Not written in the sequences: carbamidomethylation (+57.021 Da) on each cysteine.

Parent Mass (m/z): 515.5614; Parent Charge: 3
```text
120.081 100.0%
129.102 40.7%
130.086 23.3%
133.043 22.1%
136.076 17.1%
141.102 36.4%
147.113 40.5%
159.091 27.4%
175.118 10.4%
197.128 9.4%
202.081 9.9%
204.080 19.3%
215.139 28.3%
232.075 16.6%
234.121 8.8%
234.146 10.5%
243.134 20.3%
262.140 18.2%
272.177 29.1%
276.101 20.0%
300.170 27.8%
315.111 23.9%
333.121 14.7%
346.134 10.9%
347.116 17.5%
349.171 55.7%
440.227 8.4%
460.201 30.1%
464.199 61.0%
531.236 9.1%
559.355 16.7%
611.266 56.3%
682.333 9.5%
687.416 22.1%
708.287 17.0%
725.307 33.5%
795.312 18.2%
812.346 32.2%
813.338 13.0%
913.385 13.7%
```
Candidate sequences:
* LWCATTSNFDSDK (prob. 0.99)
PTMs: only the fixed ones
Elemental formula: C66H97N17O24S
Calculated monoisotopic mass: 1543.6613 Da
Mass error: +0.7 ppm
Matched intensity: 76%
Backbone bonds with an ion: 11 of 12
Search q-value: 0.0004
Taxon: Homo sapiens
Precursor neutral mass: 1543.662 Da
Marked peaks: 120.081 [immonium F]; 464.199 [y4]; 611.266 [y5]; 349.171 [y3]; 129.102 [y1-18]; 147.113 [y1]; 725.307 [y6]; 812.346 [y7]; 460.201 [b3]; 272.177 [a2]; 300.170 [b2]; 159.091 [immonium W]; 315.111 [CAT-18 internal]; 130.086 [y1-17]; 133.043 [immonium C(cam)]; 204.080 [CA-28 internal]; 795.312 [y7-17]; 262.140 [y2]; 347.116 [WC internal]; 708.287 [y6-17]; 232.075 [CA internal]; 333.121 [CAT internal]; 913.385 [y8]; 202.081 [SN internal]; 531.236 [b4]

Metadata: Organism: Homo sapiens. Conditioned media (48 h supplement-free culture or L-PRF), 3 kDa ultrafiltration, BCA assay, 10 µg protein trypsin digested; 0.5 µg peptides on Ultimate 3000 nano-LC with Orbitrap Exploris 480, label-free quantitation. Recorded for this sample: material: L-PRF conditioned medium; extract: conditioned medium, 3 kDa ultrafiltration. Proteins were cut into peptides with trypsin. Fragmentation mode: HCD.